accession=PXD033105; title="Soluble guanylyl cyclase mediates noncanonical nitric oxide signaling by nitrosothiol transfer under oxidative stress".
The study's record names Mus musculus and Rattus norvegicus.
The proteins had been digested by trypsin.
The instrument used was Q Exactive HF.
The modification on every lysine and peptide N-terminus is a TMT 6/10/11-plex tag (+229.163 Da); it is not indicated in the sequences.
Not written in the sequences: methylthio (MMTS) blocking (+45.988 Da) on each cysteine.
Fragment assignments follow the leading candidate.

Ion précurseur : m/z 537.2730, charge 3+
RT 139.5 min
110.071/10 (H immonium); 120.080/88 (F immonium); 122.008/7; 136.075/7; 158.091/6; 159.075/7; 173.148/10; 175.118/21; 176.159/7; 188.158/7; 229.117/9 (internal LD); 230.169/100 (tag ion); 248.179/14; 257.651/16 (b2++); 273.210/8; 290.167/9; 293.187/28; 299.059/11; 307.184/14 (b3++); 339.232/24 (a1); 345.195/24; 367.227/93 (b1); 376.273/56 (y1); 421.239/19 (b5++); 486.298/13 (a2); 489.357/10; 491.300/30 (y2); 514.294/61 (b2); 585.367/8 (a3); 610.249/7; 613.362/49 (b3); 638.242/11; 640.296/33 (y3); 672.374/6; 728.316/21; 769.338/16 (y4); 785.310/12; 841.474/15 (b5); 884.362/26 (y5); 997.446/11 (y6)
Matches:
1) HFVLDECDK (confident)
Elemental formula: C65[13C]8H114N14[15N]2O20S2
Matched intensity: 75%
Bond coverage: 8 of 8
Measured neutral mass: 1608.797 Da
Residues the ladder does not order: none